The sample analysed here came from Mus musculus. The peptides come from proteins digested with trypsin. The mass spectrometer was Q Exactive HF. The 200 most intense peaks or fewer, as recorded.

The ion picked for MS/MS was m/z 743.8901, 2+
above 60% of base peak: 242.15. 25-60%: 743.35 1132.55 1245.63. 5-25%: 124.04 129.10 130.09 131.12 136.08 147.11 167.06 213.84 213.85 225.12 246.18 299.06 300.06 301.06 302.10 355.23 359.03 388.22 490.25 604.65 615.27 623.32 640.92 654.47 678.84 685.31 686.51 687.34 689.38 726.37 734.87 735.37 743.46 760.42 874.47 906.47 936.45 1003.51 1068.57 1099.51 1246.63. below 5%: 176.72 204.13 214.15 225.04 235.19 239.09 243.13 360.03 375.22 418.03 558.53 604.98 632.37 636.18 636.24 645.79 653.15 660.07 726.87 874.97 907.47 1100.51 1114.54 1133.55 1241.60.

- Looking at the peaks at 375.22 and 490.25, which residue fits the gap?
  The gap equals 115.03 and corresponds to aspartate (D), which has a residue mass of 115.03.

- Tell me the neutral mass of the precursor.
  In daltons, 1485.766, from (m/z − 1.00728) × 2.

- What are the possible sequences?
  LQIENEAAKDEVK
Reliability: 99%
Other possibilities: -

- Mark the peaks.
  m/z 129.10: y1-H2O
m/z 130.09: y1-NH3
m/z 147.11: y1
m/z 214.15: a2
m/z 225.12: b2-NH3
m/z 242.15: b2
m/z 243.13: int IE
m/z 246.18: y2
m/z 355.23: b3
m/z 375.22: y3
m/z 490.25: y4
m/z 623.32: y11++
m/z 678.84: y12-NH3++
m/z 687.34: y12++
m/z 689.38: y6
m/z 760.42: y7
m/z 1003.51: y9
m/z 1114.54: y10-H2O
m/z 1132.55: y10
m/z 1133.55: y10 M+1
m/z 1241.60: b11
m/z 1245.63: y11
m/z 1246.63: y11 M+1

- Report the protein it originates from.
  Kinesin heavy chain isoform 5C (Kif5c, P28738), residues 472 to 484; it is shared, with other genes numbering 2.

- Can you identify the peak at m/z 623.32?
  The peak at m/z 623.32 is the ion y11++, which here means the last 11 residues (IENEAAKDEVK), charge 2+.

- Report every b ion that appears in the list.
  b2, b3 and b11.

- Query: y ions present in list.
  y1, y2, y3, y4, y6, y7, y9, y10, y11 and y12.